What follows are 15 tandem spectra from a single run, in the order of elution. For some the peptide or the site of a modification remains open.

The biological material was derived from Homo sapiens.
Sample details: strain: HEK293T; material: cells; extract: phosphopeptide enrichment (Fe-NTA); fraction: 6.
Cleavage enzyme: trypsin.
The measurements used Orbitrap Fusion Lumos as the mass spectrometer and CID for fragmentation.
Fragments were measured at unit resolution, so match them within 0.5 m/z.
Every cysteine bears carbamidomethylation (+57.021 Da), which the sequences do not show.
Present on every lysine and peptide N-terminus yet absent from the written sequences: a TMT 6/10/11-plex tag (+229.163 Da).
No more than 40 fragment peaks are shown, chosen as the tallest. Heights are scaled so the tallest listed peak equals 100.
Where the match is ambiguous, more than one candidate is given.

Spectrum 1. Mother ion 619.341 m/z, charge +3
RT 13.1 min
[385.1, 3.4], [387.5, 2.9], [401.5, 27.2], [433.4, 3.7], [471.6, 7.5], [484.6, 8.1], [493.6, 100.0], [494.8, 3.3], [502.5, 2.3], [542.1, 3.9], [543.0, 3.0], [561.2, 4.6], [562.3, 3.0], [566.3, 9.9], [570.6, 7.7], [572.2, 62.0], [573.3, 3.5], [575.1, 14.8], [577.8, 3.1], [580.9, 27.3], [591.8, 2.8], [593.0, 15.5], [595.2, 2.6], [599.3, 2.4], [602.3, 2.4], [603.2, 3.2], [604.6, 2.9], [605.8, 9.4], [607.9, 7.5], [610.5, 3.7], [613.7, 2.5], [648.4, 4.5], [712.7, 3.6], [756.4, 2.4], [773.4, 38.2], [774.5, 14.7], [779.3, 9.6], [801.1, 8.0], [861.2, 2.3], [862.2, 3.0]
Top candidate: NSSSPVSPASVPGQRR as its M+1 isotope
Reliability: 50%
Other candidates: none of these (confidence 50%)
Marked peaks:
ion	m/z
b8++	493.6
b10++	572.2
b6++	401.5
y9++ or b8-H2O++	484.6
y6	712.7
y11++	577.8

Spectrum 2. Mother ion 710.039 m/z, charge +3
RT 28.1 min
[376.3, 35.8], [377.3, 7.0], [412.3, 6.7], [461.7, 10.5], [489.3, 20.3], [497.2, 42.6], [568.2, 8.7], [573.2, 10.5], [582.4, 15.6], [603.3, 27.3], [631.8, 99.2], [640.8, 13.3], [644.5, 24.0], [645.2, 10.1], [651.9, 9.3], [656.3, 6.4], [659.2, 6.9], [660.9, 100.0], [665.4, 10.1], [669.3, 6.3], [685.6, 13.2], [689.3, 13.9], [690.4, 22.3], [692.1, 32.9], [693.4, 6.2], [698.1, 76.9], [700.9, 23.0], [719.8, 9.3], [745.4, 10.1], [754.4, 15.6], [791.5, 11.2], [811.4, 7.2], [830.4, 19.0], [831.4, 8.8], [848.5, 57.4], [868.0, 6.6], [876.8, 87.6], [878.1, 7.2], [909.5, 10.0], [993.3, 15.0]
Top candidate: AQASS[Phospho]PAASTVGTSNLK
Reliability: 65%
Other candidates: AQAS[Phospho]SPAASTVGTSNLK (confidence 30%)
Marked peaks for the leading candidate:
ion	m/z
b11-H2O++	631.8
b16++	876.8
y6	848.5
b8++	497.2
y1	376.3
y3	603.3
y4	690.4
y2	489.3
y6-H2O	830.4
b5	754.4
b10-H2O++	582.4
b11++	640.8
y5	791.5
b7++	461.7
b13++	719.8
y6-H2O M+1	831.4
y9++	568.2
b15-H2O++	811.4
y1 M+1	377.3
b2-NH3	412.3
b16-H2O++	868.0
b5-H3PO4	656.3
b12++	669.3

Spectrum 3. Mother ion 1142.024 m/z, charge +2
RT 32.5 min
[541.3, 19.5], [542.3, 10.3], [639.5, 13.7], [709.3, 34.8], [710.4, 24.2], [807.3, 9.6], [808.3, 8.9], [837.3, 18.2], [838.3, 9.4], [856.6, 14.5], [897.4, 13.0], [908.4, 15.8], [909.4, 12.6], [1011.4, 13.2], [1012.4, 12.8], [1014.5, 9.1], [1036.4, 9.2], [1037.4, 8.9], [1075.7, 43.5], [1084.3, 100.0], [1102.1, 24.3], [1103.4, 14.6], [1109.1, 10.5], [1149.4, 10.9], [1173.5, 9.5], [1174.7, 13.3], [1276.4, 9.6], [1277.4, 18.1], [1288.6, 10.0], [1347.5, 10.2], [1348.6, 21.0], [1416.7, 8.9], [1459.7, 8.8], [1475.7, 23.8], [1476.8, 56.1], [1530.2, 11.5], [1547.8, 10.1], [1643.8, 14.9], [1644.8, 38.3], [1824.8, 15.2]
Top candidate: MNYMQN[Deamidated]HQAGAPAPSLS[Phospho]R
Reliability: 65%
Other candidates: MNYMQNHQAGAPAPS[Phospho]LSR as its M+1 isotope (confidence 10%); MNYMQNHQAGAPAPSLS[Phospho]R as its M+1 isotope (confidence 10%); none of these (confidence 15%)
Marked peaks for the leading candidate:
ion	m/z
b11	1476.8
b13	1644.8
y7-H3PO4 or y14-H3PO4++	709.3
b9	1348.6
y5-H3PO4	541.3
y9-H3PO4	837.3
b8	1277.4
y10-H3PO4	908.4
y17-H3PO4	1824.8
y5	639.5
b5	897.4
b7	1149.4
y15-H3PO4	1547.8
y13-H3PO4	1288.6
y7	807.3
y12-H3PO4	1173.5
y9-H3PO4 M+1	838.3
y11-H3PO4	1036.4
y14-H3PO4	1416.7
b11-NH3	1459.7

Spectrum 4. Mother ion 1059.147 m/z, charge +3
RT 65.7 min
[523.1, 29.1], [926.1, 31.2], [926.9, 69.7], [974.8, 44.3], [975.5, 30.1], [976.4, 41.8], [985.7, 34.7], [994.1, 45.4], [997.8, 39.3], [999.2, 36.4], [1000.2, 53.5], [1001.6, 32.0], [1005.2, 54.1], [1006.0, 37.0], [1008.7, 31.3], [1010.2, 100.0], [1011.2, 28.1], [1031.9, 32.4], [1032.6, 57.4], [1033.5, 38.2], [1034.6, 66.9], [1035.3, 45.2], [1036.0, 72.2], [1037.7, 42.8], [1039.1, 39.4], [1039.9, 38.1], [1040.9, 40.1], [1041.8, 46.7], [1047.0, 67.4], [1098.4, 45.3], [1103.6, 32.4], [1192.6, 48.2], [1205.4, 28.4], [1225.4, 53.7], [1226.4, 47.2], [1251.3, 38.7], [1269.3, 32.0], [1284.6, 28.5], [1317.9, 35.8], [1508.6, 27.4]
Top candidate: FGHVDQENS[Phospho]PSFM[Oxidation]FQGSSNTEFK as its M+1 isotope
Reliability: 45%
Other candidates: FGHVDQENSPS[Phospho]FM[Oxidation]FQGSSNTEFK as its M+1 isotope (confidence 15%); none of these (confidence 40%)
Marked peaks for the leading candidate:
ion	m/z
y15++	1010.2
y14++	926.9
b9-H3PO4	1225.4
y8	1098.4
b14++	974.8
b15++	1039.1
y2	523.1

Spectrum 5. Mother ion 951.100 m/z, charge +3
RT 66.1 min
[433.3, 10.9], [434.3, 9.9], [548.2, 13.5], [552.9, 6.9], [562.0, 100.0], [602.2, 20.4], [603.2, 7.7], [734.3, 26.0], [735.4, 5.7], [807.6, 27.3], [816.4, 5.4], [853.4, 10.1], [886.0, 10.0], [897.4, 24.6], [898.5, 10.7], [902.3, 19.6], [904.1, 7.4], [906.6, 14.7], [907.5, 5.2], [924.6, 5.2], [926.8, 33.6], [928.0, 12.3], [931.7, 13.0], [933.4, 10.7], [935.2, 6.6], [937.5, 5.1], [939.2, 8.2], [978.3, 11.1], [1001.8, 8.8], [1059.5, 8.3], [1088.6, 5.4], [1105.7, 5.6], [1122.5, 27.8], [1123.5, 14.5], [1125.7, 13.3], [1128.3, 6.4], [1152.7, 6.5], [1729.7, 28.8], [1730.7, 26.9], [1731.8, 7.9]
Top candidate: GFPAPSQSSTS[Phospho]DEEPGAYWN[Deamidated]GK
Reliability: 90%
Other candidates: n/a
Modifications: phosphorylation on S11 and deamidation on N20
Marked peaks:
ion	m/z
y8++	562.0
b14	1729.7
y8	1122.5
b14 M+1	1730.7
y4	734.3
y5	897.4
b4	602.2
y8 M+1	1123.5
y3	548.2
y18++	1125.7
b17++	978.3
y2	433.3
y5 M+1	898.5
b16-H2O++	933.4
b18++	1059.5
b4 M+1	603.2
y4 M+1	735.4
b14-H3PO4++	816.4
b9	1088.6

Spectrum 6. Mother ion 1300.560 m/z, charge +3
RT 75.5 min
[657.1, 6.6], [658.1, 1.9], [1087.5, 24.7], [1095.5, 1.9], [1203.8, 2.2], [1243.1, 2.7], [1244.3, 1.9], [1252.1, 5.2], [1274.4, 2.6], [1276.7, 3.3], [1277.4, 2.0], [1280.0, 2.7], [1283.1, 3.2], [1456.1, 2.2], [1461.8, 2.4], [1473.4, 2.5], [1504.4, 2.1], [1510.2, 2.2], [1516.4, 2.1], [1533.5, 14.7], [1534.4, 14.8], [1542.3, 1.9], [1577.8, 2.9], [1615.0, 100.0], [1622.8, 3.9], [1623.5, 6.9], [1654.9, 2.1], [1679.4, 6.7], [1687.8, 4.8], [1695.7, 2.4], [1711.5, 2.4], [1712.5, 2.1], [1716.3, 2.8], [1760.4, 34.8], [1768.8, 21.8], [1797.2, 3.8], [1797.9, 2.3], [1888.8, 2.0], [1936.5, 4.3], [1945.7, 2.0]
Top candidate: unknown

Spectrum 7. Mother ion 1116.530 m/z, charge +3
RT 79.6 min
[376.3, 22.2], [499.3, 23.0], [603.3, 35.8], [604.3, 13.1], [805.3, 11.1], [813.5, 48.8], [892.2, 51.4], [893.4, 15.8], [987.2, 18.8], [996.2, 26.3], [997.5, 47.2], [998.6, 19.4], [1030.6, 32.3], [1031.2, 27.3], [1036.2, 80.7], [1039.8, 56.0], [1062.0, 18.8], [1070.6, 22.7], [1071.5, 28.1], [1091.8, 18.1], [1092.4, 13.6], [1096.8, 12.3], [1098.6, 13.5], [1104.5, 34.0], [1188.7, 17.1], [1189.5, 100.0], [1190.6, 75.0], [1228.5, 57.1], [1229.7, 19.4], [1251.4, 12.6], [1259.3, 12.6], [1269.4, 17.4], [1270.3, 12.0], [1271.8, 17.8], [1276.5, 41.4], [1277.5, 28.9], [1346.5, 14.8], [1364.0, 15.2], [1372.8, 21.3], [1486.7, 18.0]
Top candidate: MQN[Deamidated]NSSPSISPNTSFTSDGS[Phospho]PSPLGGIK as its M+1 isotope
Reliability: 65%
Other candidates: MQ[Deamidated]NNSSPSISPNTSFTSDGS[Phospho]PSPLGGIK as its M+1 isotope (confidence 15%); MQNN[Deamidated]SSPSISPNTSFTSDGS[Phospho]PSPLGGIK as its M+1 isotope (confidence 10%)
Marked peaks for the leading candidate:
ion	m/z
b9	1189.5
y18++	1036.2
b9 M+1	1190.6
y22++	1228.5
b6	892.2
y6	813.5
y8	997.5
b10	1276.5
y4	603.3
y19-H3PO4++	1030.6
b10 M+1	1277.5
y8++	499.3
y19-H2O++	1070.6
y1	376.3
b24++	1372.8
y8 M+1	998.6
y18-H3PO4++ or y17++	987.2
b19++	1091.8
y23++	1271.8
b6 M+1	893.4
b5	805.3

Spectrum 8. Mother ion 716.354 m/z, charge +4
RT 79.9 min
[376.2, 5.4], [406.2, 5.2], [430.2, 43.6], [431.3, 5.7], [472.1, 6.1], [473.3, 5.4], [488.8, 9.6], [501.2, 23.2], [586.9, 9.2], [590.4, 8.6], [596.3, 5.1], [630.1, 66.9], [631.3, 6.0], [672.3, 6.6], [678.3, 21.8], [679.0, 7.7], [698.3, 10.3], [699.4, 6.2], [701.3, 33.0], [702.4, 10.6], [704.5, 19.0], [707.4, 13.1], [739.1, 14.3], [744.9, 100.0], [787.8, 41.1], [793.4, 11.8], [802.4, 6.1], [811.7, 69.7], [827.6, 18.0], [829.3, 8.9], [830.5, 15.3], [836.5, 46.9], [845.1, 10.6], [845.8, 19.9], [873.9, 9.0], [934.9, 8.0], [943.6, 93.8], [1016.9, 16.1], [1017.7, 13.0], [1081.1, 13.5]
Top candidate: SNSAPLIHGLSDTS[Phospho]PVFQAEAPSAR as its M+1 isotope
Reliability: 30%
Other candidates: SNS[Phospho]APLIHGLSDTSPVFQAEAPSAR as its M+1 isotope (confidence 30%); SNSAPLIHGLS[Phospho]DTSPVFQAEAPSAR as its M+1 isotope (confidence 15%); S[Phospho]NSAPLIHGLSDTSPVFQAEAPSAR as its M+1 isotope (confidence 5%); none of these (confidence 20%)
Marked peaks for the leading candidate:
ion	m/z
b16++	943.6
y6	630.1
b14-H2O++	836.5
y4	430.2
y7	701.3
y5	501.2
b14++	845.8
b17++	1016.9
b18++	1081.1
y7 M+1	702.4
b15-H3PO4++	845.1
y9++	488.8
y11++	586.9
y8	829.3

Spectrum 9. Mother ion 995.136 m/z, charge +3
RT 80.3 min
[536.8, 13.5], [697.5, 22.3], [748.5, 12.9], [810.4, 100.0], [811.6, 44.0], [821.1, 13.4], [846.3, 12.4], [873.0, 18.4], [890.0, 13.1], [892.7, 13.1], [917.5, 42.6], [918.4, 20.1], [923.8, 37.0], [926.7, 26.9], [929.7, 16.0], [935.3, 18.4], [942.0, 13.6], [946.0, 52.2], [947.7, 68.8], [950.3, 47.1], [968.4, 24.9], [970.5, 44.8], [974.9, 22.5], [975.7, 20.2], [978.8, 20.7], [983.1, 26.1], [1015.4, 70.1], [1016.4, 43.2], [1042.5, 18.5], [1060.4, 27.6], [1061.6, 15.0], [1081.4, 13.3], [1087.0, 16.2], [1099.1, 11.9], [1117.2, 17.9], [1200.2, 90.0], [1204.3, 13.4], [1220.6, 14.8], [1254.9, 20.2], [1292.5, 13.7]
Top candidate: TPGVLLPGAGGAAGFGM[Oxidation]TS[Phospho]PPPPTS[Phospho]PSR as its M+1 isotope
Reliability: 55%
Other candidates: TPGVLLPGAGGAAGFGM[Oxidation]TS[Phospho]PPPPTSPS[Phospho]R as its M+1 isotope (confidence 15%); TPGVLLPGAGGAAGFGM[Oxidation]T[Phospho]SPPPPTS[Phospho]PSR as its M+1 isotope (confidence 10%); TPGVLLPGAGGAAGFGM[Oxidation]TS[Phospho]PPPPT[Phospho]SPSR as its M+1 isotope (confidence 5%); none of these (confidence 15%)
Marked peaks for the leading candidate:
ion	m/z
b6	810.4
y24++	1200.2
y9	1015.4
y18++	946.0
b6 M+1	811.6
y9 M+1	1016.4
y17++ or y9-H3PO4	917.5
b5	697.5
y16-H2O++	873.0
y22++	1087.0
b12	1220.6
y7	821.1
b21++ or b22-H3PO4++	1081.4
b15++	748.5
y15++	846.3

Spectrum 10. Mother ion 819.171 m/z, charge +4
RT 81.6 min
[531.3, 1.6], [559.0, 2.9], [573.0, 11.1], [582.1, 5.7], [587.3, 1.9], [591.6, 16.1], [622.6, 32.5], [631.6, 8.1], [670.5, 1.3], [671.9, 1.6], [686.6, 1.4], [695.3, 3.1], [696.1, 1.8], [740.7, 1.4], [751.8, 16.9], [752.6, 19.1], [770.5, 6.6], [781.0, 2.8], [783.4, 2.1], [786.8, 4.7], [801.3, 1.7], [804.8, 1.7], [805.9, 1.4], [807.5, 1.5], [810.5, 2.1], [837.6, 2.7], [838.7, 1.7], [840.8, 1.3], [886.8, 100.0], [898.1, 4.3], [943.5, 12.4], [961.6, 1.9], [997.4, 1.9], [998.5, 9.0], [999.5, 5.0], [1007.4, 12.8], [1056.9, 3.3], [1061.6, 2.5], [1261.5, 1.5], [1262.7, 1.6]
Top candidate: NENPVDYTVQIPPSTTYAIT[Phospho]PMKR
Reliability: 45%
Other candidates: NENPVDYTVQIPPS[Phospho]TTYAITPMKR (confidence 15%); NENPVDYTVQIPPSTTY[Phospho]AITPMKR (confidence 10%); NENPVDYTVQIPPST[Phospho]TYAITPMKR (confidence 10%); none of these (confidence 20%)
Marked peaks for the leading candidate:
ion	m/z
y13++	886.8
b11++	751.8
y13+++	591.6
y15++ or y16-H3PO4++	1007.4
y14++ or b15++	943.5
b9++	631.6
y16++	1056.9
y13-H3PO4++	837.6
b7	1061.6
b5	783.4

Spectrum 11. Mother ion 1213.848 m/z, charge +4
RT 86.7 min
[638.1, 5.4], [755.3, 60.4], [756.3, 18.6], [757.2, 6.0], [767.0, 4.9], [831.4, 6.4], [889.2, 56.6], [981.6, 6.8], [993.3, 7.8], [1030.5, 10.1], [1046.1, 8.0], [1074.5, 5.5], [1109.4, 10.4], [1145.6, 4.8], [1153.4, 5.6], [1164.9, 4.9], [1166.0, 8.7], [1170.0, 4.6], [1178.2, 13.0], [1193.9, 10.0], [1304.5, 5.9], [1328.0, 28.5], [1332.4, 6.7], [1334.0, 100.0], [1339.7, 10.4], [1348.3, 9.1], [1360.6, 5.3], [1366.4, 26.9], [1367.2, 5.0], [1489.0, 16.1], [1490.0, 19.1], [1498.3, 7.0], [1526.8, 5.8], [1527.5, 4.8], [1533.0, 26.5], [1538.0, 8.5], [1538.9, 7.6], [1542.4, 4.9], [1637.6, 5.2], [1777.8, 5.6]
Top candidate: TGSSLLKEEEEDGQEGS[Phospho]IHNLPLVTSQRPFYDGPMPTPR as its M+2 isotope
Reliability: 30%
Other candidates: TGSSLLKEEEEDGQEGSIHNLPLVTSQRPFYDGPMPT[Phospho]PR as its M+2 isotope (confidence 20%); TGSSLLKEEEEDGQEGSIHNLPLVTS[Phospho]QRPFYDGPMPTPR as its M+2 isotope (confidence 20%); TGSSLLKEEEEDGQEGSIHNLPLVT[Phospho]SQRPFYDGPMPTPR as its M+2 isotope (confidence 10%); none of these (confidence 20%)
Marked peaks for the leading candidate:
ion	m/z
y7	755.3
b12++	889.2
b31+++	1328.0
b32+++	1366.4
b10	1533.0
y7 M+1	756.3
y27-H3PO4++	1489.0
b17-H3PO4++	1109.4
y18++	1030.5
b18-H3PO4++	1166.0
y27++	1538.0
b15++	1046.1
b11++	831.4
b8++	638.1
b10++	767.0
b24-H2O++	1542.4
b7	1145.6

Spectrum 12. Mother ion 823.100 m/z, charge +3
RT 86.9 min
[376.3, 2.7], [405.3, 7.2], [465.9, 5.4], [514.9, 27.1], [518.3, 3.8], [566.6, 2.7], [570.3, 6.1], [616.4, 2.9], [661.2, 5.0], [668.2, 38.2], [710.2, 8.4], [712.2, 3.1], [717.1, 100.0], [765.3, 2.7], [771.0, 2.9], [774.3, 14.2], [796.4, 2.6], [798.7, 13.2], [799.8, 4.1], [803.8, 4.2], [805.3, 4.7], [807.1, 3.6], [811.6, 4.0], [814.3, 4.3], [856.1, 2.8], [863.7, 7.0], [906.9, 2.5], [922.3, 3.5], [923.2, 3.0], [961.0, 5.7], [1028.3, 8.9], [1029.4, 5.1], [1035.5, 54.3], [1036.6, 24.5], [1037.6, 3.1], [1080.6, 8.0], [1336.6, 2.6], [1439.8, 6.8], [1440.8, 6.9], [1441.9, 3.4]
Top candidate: PGAEGAPLLPPPLPPPS[Phospho]PPGSGR
Reliability: 90%
Other candidates: n/a
Modifications: phosphorylation on S17
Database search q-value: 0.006
Marked peaks:
ion	m/z
y14++	717.1
b9	1035.5
y13++	668.2
y10++	514.9
b9 M+1	1036.6
y10	1028.3
b13 M+1	1440.8
b13	1439.8
y6	570.3
y10 M+1	1029.4
b6	712.2
y4	376.3

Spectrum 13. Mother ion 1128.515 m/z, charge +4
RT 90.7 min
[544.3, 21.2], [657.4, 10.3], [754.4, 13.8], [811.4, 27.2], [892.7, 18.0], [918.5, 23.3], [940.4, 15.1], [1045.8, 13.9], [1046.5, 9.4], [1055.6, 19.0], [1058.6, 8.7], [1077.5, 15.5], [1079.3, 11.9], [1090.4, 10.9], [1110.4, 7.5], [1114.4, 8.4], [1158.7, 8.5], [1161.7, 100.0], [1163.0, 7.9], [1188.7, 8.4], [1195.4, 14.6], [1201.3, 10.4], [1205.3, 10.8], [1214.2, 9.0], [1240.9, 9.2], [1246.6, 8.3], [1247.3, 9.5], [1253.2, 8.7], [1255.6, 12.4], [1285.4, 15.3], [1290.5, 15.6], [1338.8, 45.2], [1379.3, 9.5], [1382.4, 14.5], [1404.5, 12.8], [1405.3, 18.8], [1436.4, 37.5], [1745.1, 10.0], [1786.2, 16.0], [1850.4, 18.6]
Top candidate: YDVDLSLTTQDTEHDM[Oxidation]VISTS[Phospho]PSGGS[Phospho]EADIEGPLPAK as its M+1 isotope
Reliability: 10%
Other candidates: YDVDLS[Phospho]LTTQDTEHDM[Oxidation]VISTS[Phospho]PSGGSEADIEGPLPAK as its M+1 isotope (confidence 10%); YDVDLSLTTQDTEHDM[Oxidation]VISTS[Phospho]PS[Phospho]GGSEADIEGPLPAK as its M+1 isotope (confidence 10%); YDVDLSLTTQDTEHDM[Oxidation]VIS[Phospho]TS[Phospho]PSGGSEADIEGPLPAK as its M+1 isotope (confidence 5%); none of these (confidence 65%)
Marked peaks for the leading candidate:
ion	m/z
b18++	1161.7
b22-H3PO4++ or b21++	1338.8
y6	811.4
y3	544.3
b16++	1055.6
b31++	1850.4
y7	940.4
b23-H3PO4++	1382.4
y19-H3PO4++	1045.8
y5	754.4
b20++	1255.6
b19++	1205.3
y21++	1201.3
y4	657.4
b20-H2O++	1246.6

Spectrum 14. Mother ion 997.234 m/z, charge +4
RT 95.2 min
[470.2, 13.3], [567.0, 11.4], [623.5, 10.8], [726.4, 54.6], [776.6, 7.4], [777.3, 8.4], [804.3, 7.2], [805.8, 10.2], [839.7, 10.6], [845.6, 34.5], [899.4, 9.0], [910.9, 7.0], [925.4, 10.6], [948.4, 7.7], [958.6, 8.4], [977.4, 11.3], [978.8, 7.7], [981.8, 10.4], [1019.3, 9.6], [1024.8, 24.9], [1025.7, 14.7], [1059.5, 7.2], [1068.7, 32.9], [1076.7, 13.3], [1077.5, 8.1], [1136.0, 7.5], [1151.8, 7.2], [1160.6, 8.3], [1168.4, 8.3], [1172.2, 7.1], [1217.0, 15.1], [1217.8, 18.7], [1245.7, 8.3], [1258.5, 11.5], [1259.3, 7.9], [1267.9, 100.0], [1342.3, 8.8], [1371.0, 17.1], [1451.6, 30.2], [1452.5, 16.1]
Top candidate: SQEMVTGGILGPGNHLLDSPSLTPGEYGDS[Phospho]PVPTPR as its M+1 isotope
Reliability: 55%
Other candidates: SQEMVTGGILGPGNHLLDSPSLTPGEY[Phospho]GDSPVPTPR as its M+1 isotope (confidence 30%); none of these (confidence 15%)
Marked peaks for the leading candidate:
ion	m/z
b23++	1267.9
y13++	726.4
b15-H2O++ or b23+++	845.6
b19++	1068.7
y13	1451.6
b18++	1024.8
y26++	1371.0
y13 M+1	1452.5
b22++	1217.0
y4	470.2
b9++	567.0
y19-H3PO4++	977.4
b10++	623.5
y17++	925.4
y22+++	805.8
b8	1019.3
y25++	1342.3
b10	1245.7
y10	1168.4
b21++	1160.6
y8	948.4
b5	804.3
b19-H2O++	1059.5
b21-H2O++	1151.8
b16++	910.9

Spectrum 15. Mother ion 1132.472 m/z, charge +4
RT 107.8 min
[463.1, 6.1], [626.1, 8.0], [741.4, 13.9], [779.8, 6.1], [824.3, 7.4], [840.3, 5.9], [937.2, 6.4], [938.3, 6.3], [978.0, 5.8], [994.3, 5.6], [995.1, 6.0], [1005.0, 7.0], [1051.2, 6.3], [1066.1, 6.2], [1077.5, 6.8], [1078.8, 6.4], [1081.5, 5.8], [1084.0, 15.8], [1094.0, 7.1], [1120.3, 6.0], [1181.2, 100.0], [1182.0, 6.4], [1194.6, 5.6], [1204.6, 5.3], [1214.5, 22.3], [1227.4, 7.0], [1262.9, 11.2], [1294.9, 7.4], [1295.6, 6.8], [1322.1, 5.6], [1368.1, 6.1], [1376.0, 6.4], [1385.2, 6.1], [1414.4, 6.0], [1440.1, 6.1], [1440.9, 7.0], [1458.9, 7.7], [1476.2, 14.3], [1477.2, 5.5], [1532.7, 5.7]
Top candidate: QLGDFFGMS[Phospho]NSYAECYPATMDDMAVDSDEEVDYSK as its M+1 isotope
Reliability: 15%
Other candidates: QLGDFFGMSNSYAECYPATMDDMAVDS[Phospho]DEEVDYSK as its M+1 isotope (confidence 15%); QLGDFFGMSNS[Phospho]YAECYPATMDDMAVDSDEEVDYSK as its M+1 isotope (confidence 10%); QLGDFFGMSNSYAECYPAT[Phospho]MDDMAVDSDEEVDYSK as its M+1 isotope (confidence 10%); none of these (confidence 50%)
Marked peaks for the leading candidate:
ion	m/z
b11-NH3	1476.2
y4	741.4
y3	626.1
b6	937.2
y2	463.1
y5	840.3
b9-H3PO4	1194.6
b7	994.3
b11-NH3 M+1	1477.2